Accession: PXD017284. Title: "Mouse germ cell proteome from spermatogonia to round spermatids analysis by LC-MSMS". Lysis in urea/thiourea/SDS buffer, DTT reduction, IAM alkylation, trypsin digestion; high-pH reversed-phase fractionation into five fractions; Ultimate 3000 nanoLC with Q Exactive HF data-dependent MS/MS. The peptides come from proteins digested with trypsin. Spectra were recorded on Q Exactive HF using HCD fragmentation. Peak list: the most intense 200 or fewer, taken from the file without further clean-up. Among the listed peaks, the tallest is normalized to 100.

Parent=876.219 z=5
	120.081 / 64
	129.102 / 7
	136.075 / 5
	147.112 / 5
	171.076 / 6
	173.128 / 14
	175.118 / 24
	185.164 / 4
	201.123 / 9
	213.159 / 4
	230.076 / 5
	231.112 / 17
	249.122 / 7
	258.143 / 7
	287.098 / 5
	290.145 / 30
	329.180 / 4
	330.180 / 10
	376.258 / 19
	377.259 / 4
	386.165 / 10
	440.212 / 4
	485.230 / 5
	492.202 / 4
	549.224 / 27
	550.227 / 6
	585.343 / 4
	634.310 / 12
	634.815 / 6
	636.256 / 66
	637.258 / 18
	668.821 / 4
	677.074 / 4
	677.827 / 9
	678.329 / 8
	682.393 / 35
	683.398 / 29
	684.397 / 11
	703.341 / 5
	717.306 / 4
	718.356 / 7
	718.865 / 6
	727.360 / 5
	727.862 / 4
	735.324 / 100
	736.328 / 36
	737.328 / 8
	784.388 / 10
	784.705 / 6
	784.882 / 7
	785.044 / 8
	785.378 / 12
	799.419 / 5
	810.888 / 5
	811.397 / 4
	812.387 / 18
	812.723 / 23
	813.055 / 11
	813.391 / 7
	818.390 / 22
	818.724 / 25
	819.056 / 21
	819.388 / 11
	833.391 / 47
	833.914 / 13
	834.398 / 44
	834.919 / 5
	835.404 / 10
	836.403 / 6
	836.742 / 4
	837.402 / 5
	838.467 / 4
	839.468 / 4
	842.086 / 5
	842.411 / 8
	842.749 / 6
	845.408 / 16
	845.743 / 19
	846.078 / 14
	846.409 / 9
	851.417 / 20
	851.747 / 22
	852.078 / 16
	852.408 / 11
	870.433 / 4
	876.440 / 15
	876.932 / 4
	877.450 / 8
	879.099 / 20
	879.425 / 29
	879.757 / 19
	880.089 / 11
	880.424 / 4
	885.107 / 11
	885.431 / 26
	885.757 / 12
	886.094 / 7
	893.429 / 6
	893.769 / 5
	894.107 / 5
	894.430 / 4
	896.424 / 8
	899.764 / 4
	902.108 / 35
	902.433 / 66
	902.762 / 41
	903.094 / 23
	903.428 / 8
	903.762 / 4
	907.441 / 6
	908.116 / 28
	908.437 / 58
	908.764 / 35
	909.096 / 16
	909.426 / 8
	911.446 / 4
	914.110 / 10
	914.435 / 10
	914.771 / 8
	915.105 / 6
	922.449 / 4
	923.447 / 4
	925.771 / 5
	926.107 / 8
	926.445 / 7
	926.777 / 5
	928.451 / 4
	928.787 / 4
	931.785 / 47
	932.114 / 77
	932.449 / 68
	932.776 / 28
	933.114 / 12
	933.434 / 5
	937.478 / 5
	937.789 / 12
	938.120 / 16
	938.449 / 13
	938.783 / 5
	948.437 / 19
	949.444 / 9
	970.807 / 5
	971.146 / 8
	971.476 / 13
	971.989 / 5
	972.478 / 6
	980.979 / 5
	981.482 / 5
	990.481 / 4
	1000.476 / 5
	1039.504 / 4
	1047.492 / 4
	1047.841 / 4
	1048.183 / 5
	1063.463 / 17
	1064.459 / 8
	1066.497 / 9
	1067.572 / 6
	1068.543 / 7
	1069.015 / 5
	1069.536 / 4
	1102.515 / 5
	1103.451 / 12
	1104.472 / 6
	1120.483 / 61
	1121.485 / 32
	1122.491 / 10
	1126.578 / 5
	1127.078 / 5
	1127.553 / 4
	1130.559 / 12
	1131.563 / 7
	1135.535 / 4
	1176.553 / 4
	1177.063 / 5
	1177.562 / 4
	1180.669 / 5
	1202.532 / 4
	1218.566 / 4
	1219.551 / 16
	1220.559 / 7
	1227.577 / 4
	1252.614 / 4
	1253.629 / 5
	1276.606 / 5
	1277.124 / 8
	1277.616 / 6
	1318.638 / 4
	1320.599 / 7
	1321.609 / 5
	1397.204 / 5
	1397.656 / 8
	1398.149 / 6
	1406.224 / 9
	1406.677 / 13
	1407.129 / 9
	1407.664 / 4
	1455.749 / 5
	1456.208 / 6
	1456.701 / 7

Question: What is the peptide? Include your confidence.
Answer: LWDFRDPSIHSVNVFQGHTDTVTSAVFTVGDNVVSGSDDR (secure, 99%)

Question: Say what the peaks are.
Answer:
- imm F, 120.081
- int SI-CO, 173.128
- y1, 175.118
- int SI, 201.123
- int DN, 230.076
- int FT-H2O, 231.112
- int FT, 249.122
- int SAV, 258.143
- int GDN, 287.098
- y2, 290.145
- int VGDN, 386.165
- y4, 492.202
- y5, 549.224
- y5 13C, 550.227
- b10^2, 634.310
- b10^2 13C, 634.815
- y6, 636.256
- y6 13C, 637.258
- b11-H2O^2, 668.821
- b11^2, 677.827
- b11^2 13C, 678.329
- y7-H2O, 717.306
- b5, 718.356
- b12^2, 727.360
- b12^2 13C, 727.862
- y7, 735.324
- y7 13C, 736.328
- y7 13C2, 737.328
- b13^2, 784.388
- b20^3, 784.705
- b20^3 13C, 785.044
- b20^3 13C2, 785.378
- b21^3, 818.390
- b21^3 13C, 818.724
- b21^3 13C2, 819.056
- b21^3 13C3, 819.388
- b6, 833.391
- b14^2, 833.914
- b6 13C, 834.398
- b6 13C2, 835.404
- b6 13C3, 836.403
- b22^3, 851.417
- b22^3 13C, 851.747
- b22^3 13C2, 852.078
- b22^3 13C3, 852.408
- b15^2, 907.441
- b24^3, 914.110
- b25^3, 937.789
- b25^3 13C, 938.120
- b25^3 13C2, 938.449
- b25^3 13C3, 938.783
- y9, 948.437
- y9 13C, 949.444
- b26^3, 970.807
- b26^3 13C, 971.146
- b26^3 13C2, 971.476
- y10, 1063.463
- y10 13C, 1064.459
- y11-NH3, 1103.451
- y11, 1120.483
- y11 13C, 1121.485
- y11 13C2, 1122.491
- b9, 1130.559
- b9 13C, 1131.563
- b20^2, 1176.553
- b20^2 13C, 1177.063
- b20^2 13C2, 1177.562
- y12-NH3, 1202.532
- y24^2, 1218.566
- y12, 1219.551
- y12 13C, 1220.559
- b22^2, 1276.606
- b23-NH3^2, 1318.638
- y13, 1320.599
- y13 13C, 1321.609
- b25-NH3^2, 1397.656
- b25-NH3^2 13C, 1398.149

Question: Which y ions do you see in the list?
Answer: y1, y2, y4, y5, y6, y7, y9, y10, y11, y12, y13 and y24.

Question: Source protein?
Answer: WD repeat-containing protein 37 (Wdr37, Q8CBE3), residues 351 to 390.